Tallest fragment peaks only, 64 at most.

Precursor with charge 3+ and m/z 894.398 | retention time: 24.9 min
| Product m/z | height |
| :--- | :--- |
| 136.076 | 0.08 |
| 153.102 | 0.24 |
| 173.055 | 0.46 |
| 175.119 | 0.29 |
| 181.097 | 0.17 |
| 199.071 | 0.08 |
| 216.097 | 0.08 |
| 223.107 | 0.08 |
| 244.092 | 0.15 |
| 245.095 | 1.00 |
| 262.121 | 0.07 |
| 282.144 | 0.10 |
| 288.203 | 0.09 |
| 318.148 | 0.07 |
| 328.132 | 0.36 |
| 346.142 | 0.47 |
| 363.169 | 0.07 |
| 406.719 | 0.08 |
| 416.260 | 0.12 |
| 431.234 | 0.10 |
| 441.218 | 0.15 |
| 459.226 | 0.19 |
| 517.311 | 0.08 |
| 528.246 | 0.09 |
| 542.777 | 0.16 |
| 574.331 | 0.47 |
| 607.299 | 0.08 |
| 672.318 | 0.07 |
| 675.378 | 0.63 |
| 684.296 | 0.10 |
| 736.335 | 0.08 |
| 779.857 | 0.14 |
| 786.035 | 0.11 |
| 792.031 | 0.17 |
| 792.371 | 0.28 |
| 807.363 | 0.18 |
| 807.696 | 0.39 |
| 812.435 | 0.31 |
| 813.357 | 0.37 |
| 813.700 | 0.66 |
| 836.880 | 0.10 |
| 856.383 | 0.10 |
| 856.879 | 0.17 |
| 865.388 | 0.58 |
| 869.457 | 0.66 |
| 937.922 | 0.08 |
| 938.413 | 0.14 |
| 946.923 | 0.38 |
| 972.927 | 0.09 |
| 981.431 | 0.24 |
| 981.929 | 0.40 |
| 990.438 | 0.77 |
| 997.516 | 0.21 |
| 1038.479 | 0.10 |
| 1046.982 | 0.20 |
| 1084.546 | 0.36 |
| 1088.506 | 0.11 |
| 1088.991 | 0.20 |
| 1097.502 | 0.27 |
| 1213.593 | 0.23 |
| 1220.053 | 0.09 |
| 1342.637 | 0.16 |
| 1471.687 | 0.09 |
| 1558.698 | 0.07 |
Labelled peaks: y1 +R 175.119 | y2 +L 288.203 | y3 +Q 416.260 | y4 +T 517.311 | y5 +G 574.331 | y6 +T 675.378 | y7 +H 812.435 | y7^2 406.719 | y8 +G 869.457 | y9 +Q 997.516 | y10 +S 1084.546 | y10^2 542.777 | y11 +E 1213.593 | y11^2 607.299 | y12 +E 1342.637 | y13 +E 1471.687 | y13^2 736.335 | y14 +S 1558.698 | y14^2 779.857 | y15^2 +N 836.880 | y16^2 +G 865.388 | y17^2 +Y 946.923 | y18^2 +S 990.438 | y19^2 +L 1046.982 | y20^2 +T 1097.502 | b2 +DG 173.055 | b3 +A 244.092 | y16-H2O^2 856.383 | y16-NH3^2 856.879 | y17-H2O^2 937.922 | y17-NH3^2 938.413 | y18-H2O^2 981.431 | y18-NH3^2 981.929 | y20-H2O^2 1088.506 | y20-NH3^2 1088.991 | b7-H2O 684.296 | a3 216.097 | internal PM[+15.9949] 245.095 | internal PM[+15.9949]T-H2O 328.132 | internal PM[+15.9949]T 346.142 | internal PM[+15.9949]TL 459.226 | imm(Y) 136.076
Best candidate: DGAPM[+15.9949]TLSYGNSEEESQGHTGTQLR (secure, 99%)
PTMs: oxidation on M5 | Explained intensity: 74% | Bonds covered: 22 of 24 | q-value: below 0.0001 | Order taken from the database: D1-G2, P4-M5

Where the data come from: Digestion: trypsin. Instrument and fragmentation method: Q Exactive, HCD.